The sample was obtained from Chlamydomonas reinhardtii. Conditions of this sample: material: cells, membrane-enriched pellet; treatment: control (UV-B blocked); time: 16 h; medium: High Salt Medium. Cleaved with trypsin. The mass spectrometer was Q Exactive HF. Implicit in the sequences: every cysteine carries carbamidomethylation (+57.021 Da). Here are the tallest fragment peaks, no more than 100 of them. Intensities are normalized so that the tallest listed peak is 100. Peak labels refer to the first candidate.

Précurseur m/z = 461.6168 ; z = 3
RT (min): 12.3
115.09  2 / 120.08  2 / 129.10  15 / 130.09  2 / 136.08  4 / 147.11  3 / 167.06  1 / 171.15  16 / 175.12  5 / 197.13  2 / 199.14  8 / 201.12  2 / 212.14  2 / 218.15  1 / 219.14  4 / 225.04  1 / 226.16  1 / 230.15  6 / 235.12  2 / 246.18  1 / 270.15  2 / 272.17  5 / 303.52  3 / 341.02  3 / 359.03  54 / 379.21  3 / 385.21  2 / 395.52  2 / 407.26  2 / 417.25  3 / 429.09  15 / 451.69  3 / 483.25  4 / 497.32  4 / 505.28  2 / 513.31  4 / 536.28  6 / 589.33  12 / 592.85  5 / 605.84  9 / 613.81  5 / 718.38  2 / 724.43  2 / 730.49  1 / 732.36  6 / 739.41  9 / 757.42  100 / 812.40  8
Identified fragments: {"y9": 757.42, "a2": 171.15, "y1-H2O": 129.10, "y7": 589.33, "y9-H2O": 739.41, "b2": 199.14, "internal TK": 230.15, "y13²⁺": 592.85, "y9²⁺": 379.21, "y5": 417.25, "y1": 147.11, "y1-NH3": 130.09, "internal PAT": 270.15, "internal VT": 201.12, "internal TK-H2O": 212.14, "internal KP": 226.16}
Best match: VVVVTKPATAAAAGK
P(correct): 90%
Mods: none; Monoisotopic mass: 1381.8293 Da; Precursor mass error: -0.5 ppm; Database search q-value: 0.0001; Source protein: RNA helicase (CHLRE_12g540200v5, A0A2K3D6Z4); Position in protein: 885-899